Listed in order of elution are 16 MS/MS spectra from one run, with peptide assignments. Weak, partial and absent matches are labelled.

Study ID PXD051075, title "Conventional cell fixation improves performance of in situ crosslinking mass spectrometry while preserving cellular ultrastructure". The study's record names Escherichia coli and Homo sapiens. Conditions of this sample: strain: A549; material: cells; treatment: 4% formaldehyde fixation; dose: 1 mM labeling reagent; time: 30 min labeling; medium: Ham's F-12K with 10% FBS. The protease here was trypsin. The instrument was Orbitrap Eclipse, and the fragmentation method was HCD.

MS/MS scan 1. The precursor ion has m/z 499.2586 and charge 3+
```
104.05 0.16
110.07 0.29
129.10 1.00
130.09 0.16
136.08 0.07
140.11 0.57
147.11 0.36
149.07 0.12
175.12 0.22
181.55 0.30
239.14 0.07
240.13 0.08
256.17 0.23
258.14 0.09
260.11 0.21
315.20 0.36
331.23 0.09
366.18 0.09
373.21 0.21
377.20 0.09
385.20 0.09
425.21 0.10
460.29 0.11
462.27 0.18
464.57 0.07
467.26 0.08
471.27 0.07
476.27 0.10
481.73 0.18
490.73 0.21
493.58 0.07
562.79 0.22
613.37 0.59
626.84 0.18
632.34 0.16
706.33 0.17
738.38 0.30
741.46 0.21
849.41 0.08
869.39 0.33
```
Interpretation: NEKGQLGHGDTK[Propionyl]R [75%]
Explained peaks: y1 (175.12) | y3 (460.29) | y5 (632.34) | y6++ (385.20) | y10++ (562.79) | y11++ (626.84) | precursor-NH3+++ (493.58) | immonium H (110.07)

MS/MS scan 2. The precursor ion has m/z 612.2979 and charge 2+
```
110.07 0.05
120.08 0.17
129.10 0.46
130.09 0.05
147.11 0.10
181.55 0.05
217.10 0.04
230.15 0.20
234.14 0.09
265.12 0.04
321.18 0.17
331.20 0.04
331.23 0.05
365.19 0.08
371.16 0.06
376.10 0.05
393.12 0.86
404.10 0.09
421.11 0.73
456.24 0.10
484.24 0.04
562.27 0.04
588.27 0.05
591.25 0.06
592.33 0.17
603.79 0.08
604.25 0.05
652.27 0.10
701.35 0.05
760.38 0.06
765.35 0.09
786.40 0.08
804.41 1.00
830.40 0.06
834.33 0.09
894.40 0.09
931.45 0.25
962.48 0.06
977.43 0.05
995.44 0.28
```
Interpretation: FNDGSDEKK[Propionyl]K [35%]
Explained peaks: y1 (147.11) | y2 (331.23) | y8 (962.48) | y1-H2O (129.10) | y1-NH3 (130.09) | precursor-NH3++ (603.79) | immonium F (120.08)

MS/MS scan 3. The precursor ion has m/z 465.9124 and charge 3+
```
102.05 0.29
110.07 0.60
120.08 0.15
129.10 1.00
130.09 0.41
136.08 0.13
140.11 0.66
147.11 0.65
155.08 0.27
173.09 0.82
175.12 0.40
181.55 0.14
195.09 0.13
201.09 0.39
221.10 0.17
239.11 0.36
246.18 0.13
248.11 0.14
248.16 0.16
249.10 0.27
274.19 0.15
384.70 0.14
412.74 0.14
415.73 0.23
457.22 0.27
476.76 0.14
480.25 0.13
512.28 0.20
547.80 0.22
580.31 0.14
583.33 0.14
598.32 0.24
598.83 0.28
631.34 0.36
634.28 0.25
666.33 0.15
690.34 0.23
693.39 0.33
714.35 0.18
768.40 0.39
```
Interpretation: AETAAK[Propionyl]HGEAQVK [90%]
Modified residues: propionylation on K6
Explained peaks: y1 (147.11) | y2 (246.18) | y6 (631.34) | y7 (768.40) | y7++ (384.70) | y8++ (476.76) | y9++ (512.28) | y10++ (547.80) | y11++ (598.32) | b2 (201.09) | y1-H2O (129.10) | y1-NH3 (130.09) | a2 (173.09) | int(HG) (195.09) | immonium E (102.05) | immonium H (110.07) | y11++ iso1 (598.83)

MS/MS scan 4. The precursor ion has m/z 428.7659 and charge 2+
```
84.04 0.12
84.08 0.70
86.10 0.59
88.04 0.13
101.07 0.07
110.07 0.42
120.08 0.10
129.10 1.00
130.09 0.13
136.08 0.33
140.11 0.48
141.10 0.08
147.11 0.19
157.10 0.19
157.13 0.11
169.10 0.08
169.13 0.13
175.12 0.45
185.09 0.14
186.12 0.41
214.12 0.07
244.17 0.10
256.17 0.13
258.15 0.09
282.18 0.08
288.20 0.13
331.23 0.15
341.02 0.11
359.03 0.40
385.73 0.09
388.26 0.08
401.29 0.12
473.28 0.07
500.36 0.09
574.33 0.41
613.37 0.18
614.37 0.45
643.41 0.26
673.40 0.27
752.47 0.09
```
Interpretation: NVAK[Propionyl]LQK [30%]
Explained peaks: y1 (147.11) | y3 (388.26) | y5 (643.41) | b2 (214.12) | y1-H2O (129.10) | y1-NH3 (130.09) | y2-NH3 (258.15) | a2 (186.12) | immonium Q-NH3 (84.04) | immonium K-NH3 (84.08) | immonium L/I (86.10) | immonium Q (101.07)

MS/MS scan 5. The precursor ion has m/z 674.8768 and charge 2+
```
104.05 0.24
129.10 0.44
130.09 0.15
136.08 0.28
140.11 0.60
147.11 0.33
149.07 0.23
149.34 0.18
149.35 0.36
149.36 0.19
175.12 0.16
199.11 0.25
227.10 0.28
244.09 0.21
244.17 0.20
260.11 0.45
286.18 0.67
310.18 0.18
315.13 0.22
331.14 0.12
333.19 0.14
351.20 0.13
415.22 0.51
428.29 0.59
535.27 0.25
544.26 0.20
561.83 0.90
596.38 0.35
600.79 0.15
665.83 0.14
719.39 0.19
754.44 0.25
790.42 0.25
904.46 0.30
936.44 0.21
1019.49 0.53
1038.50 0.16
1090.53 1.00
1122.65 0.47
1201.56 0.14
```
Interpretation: PEPSK[Propionyl]SAPAPK[Propionyl]K [35%]
Explained peaks: y1 (147.11) | y3 (428.29) | y5 (596.38) | y7 (754.44) | y10 (1122.65) | y10++ (561.83) | b2 (227.10) | y1-H2O (129.10) | y1-NH3 (130.09) | a2 (199.11)

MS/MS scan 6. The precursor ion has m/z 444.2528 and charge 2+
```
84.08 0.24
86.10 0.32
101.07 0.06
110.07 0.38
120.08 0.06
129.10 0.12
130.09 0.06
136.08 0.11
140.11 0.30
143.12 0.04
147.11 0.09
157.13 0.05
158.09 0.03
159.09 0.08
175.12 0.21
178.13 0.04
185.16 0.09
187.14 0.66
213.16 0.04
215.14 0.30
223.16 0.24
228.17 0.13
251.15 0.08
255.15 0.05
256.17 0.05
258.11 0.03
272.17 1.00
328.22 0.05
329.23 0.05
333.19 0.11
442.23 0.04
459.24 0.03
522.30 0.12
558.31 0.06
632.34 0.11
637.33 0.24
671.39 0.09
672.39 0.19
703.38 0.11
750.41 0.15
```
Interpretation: K[Propionyl]AGEIWK [75%]
Explained peaks: y1 (147.11) | y2 (333.19) | y5 (632.34) | y6 (703.38) | b2 (256.17) | b4 (442.23) | y1-H2O (129.10) | y1-NH3 (130.09) | a1 (157.13) | a2 (228.17) | immonium K-NH3 (84.08) | immonium L/I (86.10) | immonium W (159.09)

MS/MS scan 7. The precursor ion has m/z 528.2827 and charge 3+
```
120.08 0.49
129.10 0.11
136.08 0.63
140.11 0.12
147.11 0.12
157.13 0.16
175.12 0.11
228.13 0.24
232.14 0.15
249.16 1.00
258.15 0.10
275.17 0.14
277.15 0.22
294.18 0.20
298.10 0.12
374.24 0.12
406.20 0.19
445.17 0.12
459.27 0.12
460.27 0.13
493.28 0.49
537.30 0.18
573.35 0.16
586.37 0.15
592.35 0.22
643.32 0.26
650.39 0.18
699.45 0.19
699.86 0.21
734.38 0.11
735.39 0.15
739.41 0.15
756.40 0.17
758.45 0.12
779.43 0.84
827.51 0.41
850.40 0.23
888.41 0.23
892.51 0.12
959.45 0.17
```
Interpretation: ALIGK[Propionyl]GHPEFSTNR [35%]
Explained peaks: y1 (175.12) | y7 (850.40) | y11++ (643.32) | y12++ (699.86) | y13++ (756.40) | a2 (157.13) | immonium F (120.08)

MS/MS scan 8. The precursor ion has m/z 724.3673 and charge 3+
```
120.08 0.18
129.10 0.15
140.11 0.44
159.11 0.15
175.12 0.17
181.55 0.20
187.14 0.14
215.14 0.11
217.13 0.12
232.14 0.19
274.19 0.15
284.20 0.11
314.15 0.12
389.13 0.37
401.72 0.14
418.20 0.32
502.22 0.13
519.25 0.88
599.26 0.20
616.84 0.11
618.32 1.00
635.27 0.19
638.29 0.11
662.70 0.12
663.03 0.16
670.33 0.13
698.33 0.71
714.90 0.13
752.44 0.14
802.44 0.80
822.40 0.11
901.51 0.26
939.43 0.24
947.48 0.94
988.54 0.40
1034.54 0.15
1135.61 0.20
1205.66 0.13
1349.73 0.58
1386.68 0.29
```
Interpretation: FADQHVPGSPFSVK[Propionyl]VTGEGR [90%]
Modified residues: propionylation on K14
Explained peaks: y1 (175.12) | y2 (232.14) | y4 (418.20) | y5 (519.25) | y6 (618.32) | y7 (802.44) | y7++ (401.72) | y8 (901.51) | y9 (988.54) | y10 (1135.61) | y11++ (616.84) | b5 (599.26) | b6 (698.33) | b9 (939.43) | a6 (670.33) | int(VK[Propionyl]) (284.20) | immonium F (120.08)

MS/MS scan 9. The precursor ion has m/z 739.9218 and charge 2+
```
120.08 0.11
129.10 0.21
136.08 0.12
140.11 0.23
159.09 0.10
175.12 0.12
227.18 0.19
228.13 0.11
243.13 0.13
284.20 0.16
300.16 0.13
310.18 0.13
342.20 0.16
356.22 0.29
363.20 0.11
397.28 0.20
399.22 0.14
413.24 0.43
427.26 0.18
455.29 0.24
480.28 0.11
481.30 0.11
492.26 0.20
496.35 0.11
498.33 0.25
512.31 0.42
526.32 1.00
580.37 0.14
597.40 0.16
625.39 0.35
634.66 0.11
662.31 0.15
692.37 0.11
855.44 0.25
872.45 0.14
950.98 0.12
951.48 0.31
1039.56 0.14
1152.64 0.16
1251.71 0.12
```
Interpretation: QVVLK[Propionyl]YTVPGYR [90%]
Modified residues: propionylation on K5
Explained peaks: y1 (175.12) | y4 (492.26) | y6 (692.37) | y7 (855.44) | y8 (1039.56) | y9 (1152.64) | y10 (1251.71) | b2 (228.13) | b3-NH3 (310.18) | immonium Y (136.08)

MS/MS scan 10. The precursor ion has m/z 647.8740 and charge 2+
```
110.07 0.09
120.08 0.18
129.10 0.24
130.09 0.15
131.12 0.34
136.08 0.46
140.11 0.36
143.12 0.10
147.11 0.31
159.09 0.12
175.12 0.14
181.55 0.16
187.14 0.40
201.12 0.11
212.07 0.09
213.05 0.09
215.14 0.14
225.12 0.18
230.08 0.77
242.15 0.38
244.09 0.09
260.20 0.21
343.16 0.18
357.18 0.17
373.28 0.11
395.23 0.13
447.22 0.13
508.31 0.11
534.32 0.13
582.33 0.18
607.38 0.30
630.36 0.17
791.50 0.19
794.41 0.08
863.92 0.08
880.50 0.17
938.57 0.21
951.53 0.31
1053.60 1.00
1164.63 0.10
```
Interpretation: LQDFK[Propionyl]SFLLK [90%]
Modified residues: propionylation on K5
Explained peaks: y1 (147.11) | y2 (260.20) | y3 (373.28) | y5 (607.38) | y6 (791.50) | y7 (938.57) | y8 (1053.60) | b2 (242.15) | b3 (357.18) | y1-H2O (129.10) | y1-NH3 (130.09) | y9-NH3 (1164.63) | y9-H2O++ (582.33) | b2-NH3 (225.12) | int(QD) (244.09) | int(DFK[Propionyl]) (447.22) | immonium F (120.08)

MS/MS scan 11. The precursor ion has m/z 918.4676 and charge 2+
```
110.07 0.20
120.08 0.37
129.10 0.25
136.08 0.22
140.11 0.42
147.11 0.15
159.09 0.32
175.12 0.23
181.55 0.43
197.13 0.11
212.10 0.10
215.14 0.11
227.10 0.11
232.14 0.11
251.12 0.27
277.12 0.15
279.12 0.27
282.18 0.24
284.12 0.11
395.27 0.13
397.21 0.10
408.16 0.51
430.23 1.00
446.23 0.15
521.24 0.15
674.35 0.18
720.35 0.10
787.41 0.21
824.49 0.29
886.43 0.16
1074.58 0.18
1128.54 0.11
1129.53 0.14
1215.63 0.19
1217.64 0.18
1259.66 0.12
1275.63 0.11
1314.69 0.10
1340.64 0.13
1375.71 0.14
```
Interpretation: MFEIVFEDPK[Propionyl]IPGEK at M+1 [90%]
Modified residues: propionylation on K10
Explained peaks: y1 (147.11) | y4 (430.23) | y7 (824.49) | y10 (1215.63) | y11 (1314.69) | b2 (279.12) | b3 (408.16) | b4 (521.24) | y1-H2O (129.10) | a2 (251.12) | int(PGE) (284.12) | int(PK[Propionyl]I) (395.27) | int(DPK[Propionyl]) (397.21) | immonium F (120.08)

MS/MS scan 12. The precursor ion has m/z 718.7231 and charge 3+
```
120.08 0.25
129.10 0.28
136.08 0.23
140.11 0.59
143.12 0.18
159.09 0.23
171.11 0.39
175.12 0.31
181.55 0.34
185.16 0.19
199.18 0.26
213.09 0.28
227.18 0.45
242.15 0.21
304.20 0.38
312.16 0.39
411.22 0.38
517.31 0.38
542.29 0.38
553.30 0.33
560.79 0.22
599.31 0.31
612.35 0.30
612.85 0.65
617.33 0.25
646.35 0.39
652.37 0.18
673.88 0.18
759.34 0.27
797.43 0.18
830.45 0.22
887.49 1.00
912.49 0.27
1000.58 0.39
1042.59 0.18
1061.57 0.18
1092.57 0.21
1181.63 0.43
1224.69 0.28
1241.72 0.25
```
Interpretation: K[Propionyl]FVADGIFKAELNEFLTR [20%]; or KFVADGIFK[Propionyl]AELNEFLTR [10%]
The fragments leave the site open.
Explained peaks under the best match: y1 (175.12) | y9 (1092.57) | b5 (617.33) | b5-H2O (599.31) | a2 (304.20) | immonium F (120.08)

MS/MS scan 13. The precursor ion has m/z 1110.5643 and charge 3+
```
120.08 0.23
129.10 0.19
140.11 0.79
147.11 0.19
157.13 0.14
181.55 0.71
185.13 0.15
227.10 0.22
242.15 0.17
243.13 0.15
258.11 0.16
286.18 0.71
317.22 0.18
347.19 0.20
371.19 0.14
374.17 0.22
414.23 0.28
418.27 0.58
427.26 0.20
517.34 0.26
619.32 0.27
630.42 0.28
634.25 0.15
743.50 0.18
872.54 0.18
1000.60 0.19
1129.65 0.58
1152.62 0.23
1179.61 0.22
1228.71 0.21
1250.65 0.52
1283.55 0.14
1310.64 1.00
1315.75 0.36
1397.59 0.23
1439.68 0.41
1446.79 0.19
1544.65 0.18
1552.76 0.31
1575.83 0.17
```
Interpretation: TK[Propionyl]QFAPIHAEAPEFMEMSVEQEILVTGIK [90%]
Modified residues: propionylation on K2
Explained peaks: y1 (147.11) | y3 (317.22) | y4 (418.27) | y5 (517.34) | y6 (630.42) | y7 (743.50) | y8 (872.54) | y9 (1000.60) | y10 (1129.65) | y11 (1228.71) | y12 (1315.75) | y13 (1446.79) | y14 (1575.83) | b2 (286.18) | b3 (414.23) | b10 (1179.61) | b11 (1250.65) | y1-H2O (129.10) | int(PE) (227.10) | int(EI) (243.13) | int(EQ) (258.11) | int(QEI) (371.19) | int(PEF) (374.17) | int(PIHAEA) (619.32) | int(PEFME) (634.25) | immonium F (120.08)

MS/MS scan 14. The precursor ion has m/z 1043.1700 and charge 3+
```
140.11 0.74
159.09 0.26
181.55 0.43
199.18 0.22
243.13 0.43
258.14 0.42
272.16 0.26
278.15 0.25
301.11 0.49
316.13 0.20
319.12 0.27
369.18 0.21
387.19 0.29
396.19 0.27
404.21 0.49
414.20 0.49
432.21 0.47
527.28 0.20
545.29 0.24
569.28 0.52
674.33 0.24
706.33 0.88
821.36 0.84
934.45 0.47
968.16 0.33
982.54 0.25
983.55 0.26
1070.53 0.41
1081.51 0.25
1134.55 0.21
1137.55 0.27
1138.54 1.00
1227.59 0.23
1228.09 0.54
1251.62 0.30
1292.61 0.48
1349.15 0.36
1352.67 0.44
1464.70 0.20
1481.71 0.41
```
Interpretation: SSSGLLEWESK[Carbamidomethyl]SDALETLGFLNHYQMK [25%]
Explained peaks: y2 (278.15) | y4 (569.28) | y5 (706.33) | y9 (1137.55) | y19++ (1134.55) | y20++ (1227.59) | b4 (319.12) | b5 (432.21) | b6 (545.29) | b7 (674.33) | b4-H2O (301.11) | b5-H2O (414.20) | b6-H2O (527.28) | a5 (404.21) | int(SGL) (258.14) | int(TLG) (272.16) | int(SDAL) (387.19) | immonium W (159.09) | y20++ iso1 (1228.09)

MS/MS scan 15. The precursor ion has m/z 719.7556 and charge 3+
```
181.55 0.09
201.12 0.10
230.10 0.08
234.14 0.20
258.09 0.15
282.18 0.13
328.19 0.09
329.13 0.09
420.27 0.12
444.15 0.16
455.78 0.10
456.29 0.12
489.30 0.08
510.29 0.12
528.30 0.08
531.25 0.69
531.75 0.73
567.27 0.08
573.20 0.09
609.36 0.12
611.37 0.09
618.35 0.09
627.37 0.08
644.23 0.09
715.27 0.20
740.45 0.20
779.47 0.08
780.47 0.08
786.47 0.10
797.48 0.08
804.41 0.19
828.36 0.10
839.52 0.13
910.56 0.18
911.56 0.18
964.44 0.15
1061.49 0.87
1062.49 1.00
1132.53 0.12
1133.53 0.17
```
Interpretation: LTSFIGAIAIGDLVKSTLGPK[Propionyl] [30%]
Explained peaks: y7 (786.47) | y2-H2O (282.18)

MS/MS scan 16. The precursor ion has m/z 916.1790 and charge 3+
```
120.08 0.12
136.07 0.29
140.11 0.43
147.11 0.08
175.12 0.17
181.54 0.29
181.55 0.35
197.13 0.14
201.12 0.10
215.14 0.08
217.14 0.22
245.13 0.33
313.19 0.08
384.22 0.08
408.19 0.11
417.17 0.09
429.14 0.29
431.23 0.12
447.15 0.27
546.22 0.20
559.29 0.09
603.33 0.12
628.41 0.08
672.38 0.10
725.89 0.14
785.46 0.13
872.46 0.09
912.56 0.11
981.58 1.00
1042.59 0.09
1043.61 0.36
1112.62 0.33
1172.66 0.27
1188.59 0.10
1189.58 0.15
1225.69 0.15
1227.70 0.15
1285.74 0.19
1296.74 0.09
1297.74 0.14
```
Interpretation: MLYPGSVYLLQK[Propionyl]ALMPVLLQGQAR at M+1 [40%]
Explained peaks: y1 (175.12) | y4 (431.23) | y5 (559.29) | y6 (672.38) | y7 (785.46) | y9 (981.58) | y10 (1112.62) | y11 (1225.69) | y12 (1296.74) | b2 (245.13) | b3 (408.19) | a2 (217.14) | int(PV) (197.13) | int(QK[Propionyl]) (313.19) | int(QK[Propionyl]A) (384.22) | immonium Y (136.07) | y12 iso1 (1297.74)